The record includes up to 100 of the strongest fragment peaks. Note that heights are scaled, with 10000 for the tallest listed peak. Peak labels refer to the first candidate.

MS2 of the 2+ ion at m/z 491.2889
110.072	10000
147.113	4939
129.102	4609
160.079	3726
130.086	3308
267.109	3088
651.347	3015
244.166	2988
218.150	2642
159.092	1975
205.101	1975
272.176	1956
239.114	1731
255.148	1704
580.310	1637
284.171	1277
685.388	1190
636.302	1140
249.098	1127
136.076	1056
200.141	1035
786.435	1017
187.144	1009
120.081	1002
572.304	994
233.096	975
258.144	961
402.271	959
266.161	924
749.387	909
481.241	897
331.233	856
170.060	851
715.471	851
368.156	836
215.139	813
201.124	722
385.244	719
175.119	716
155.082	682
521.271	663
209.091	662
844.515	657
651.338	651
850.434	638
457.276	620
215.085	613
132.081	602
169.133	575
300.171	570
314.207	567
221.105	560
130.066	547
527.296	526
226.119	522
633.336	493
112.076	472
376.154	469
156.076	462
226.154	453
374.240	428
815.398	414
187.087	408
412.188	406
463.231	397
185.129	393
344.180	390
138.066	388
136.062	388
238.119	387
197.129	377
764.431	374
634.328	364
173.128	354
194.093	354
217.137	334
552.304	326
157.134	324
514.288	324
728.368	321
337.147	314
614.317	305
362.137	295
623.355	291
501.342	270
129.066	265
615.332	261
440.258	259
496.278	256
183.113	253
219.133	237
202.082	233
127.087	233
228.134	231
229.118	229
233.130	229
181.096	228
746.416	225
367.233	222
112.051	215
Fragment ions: Imm-H = 110.072, y1-H2O+ = 129.102, y1-NH3+ = 130.086, y1+ = 147.113, AL-CO internal = 157.134, AL internal = 185.129, TL-CO internal = 187.144, TL-H2O internal = 197.129, y2-H2O+ = 200.141, y2-NH3+ = 201.124, TL internal = 215.139, y2+ = 218.150, a2+ = 239.114, b2-H2O+ = 249.098, b2+ = 267.109, y3-NH3+ = 314.207, y3+ = 331.233, ETL internal = 344.180, b3+ = 368.156, y4-NH3+ = 385.244, y4+ = 402.271, b4-H2O+ = 463.231, b4+ = 481.241, y5+ = 501.342, b5+ = 580.310, a6+ = 623.355, b6-H2O+ = 633.336, b6+ = 651.347, y7+ = 715.471, b7-H2O+ = 746.416, b7+ = 764.431, y8+ = 844.515
Sequence: HETLVALAK, firm
Formula: C44H76N12O13; Calculated monoisotopic mass: 980.5655 Da; Explained intensity: 51%; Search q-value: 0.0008; Protein: SFRICE_009590 (SFRICE_009590, A0A2H1V5Z4); Residues: 264-272; Organism: Spodoptera frugiperda; Residues the ladder does not order: none

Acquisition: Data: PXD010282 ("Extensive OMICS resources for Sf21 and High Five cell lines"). Species listed for the study: Spodoptera frugiperda and Trichoplusia ni. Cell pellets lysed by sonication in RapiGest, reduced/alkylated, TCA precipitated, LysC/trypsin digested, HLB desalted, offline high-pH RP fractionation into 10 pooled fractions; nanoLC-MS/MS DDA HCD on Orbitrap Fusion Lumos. Digestion: trypsin. These are deconvoluted peaks, so an ion of higher charge, the precursor included, can appear at its 1+ m/z.